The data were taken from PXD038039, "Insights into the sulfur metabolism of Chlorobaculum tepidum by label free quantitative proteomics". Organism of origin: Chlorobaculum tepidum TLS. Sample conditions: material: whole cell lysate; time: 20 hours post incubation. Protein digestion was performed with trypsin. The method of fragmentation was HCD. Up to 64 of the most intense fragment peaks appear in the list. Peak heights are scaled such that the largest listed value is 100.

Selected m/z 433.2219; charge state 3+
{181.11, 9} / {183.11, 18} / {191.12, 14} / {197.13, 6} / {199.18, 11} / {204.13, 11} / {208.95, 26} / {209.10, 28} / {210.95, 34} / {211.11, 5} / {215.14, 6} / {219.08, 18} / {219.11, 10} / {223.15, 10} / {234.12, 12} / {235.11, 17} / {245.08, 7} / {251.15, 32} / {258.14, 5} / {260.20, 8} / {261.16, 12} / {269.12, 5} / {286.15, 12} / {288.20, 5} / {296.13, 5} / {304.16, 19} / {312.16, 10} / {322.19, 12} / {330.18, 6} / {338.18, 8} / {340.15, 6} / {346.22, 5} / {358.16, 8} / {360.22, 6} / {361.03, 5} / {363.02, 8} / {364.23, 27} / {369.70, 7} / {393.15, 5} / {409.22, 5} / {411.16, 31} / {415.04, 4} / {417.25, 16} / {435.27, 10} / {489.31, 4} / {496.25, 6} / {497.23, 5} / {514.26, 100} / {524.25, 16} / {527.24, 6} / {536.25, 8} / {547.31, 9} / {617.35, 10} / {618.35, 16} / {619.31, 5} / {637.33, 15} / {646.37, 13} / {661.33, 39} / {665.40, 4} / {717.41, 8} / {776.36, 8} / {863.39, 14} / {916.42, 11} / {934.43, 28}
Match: LLHASDFN[Ammonia-loss]LER
Estimated confidence: favoured, 75%
Fragment ions: 304.16 = y2, 417.25 = y3, 514.26 = y4, 661.33 = y5, 776.36 = y6, 863.39 = y7, 934.43 = y8, 536.25 = y9^2, 364.23 = b3, 435.27 = b4, 637.33 = b6, 286.15 = y2-H2O, 496.25 = y4-H2O, 497.23 = y4-NH3, 916.42 = y8-H2O, 527.24 = y9-H2O^2, 346.22 = b3-H2O, 619.31 = b6-H2O, 199.18 = a2, 181.11 = HA-CO internal, 183.11 = N[Ammonia-loss]L-CO internal, 209.10 = HA internal, 211.11 = N[Ammonia-loss]L internal, 223.15 = LH-CO internal, 251.15 = LH internal, 296.13 = HAS internal, 322.19 = LHA internal, 340.15 = N[Ammonia-loss]LE internal, 409.22 = LHAS internal, 411.16 = HASD internal